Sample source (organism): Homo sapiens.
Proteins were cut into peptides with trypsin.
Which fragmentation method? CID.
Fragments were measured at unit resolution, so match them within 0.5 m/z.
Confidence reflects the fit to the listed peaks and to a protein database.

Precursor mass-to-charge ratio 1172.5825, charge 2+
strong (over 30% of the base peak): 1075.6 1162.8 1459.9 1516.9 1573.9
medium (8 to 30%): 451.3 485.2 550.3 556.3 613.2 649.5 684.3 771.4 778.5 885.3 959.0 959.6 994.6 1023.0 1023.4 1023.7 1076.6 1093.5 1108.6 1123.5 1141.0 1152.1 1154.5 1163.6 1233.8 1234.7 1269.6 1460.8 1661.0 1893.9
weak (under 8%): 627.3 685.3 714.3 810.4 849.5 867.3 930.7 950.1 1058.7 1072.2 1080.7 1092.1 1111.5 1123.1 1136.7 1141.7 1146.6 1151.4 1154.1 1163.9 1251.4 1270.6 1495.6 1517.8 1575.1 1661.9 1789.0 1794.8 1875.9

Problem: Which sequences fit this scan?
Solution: [+42.0106]-GEAGAGAGASGGPEASPEAEVVK[+304.2071], 0.99

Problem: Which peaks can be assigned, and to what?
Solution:
451.3,y1
550.3,y2
649.5,y3
778.5,y4
849.5,y5
1075.6,y7
1162.8,y8
1233.8,y9
1459.9,y11
1516.9,y12
1573.9,y13
1661.0,y14
1789.0,y16
930.7,y17++
959.0,y18++
994.6,y19++
1023.0,y20++
1123.1,y22++
485.2,b6
556.3,b7
613.2,b8
684.3,b9
771.4,b10
885.3,b12
1111.5,b14
1269.6,b16
1495.6,b18
1794.8,b21
1893.9,b22
950.1,y18-H2O++
810.4,b11-H2O
867.3,b12-H2O
1093.5,b14-H2O
1875.9,b22-H2O
1154.5,a15
685.3,b9 iso1
1076.6,y7 iso1
1234.7,y9 iso1
1270.6,b16 iso1
1460.8,y11 iso1
1517.8,y12 iso1
1575.1,y13 iso1
1661.9,y14 iso1

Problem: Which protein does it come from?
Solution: Protein HGH1 homolog (HGH1, Q9BTY7), residues 2 to 24.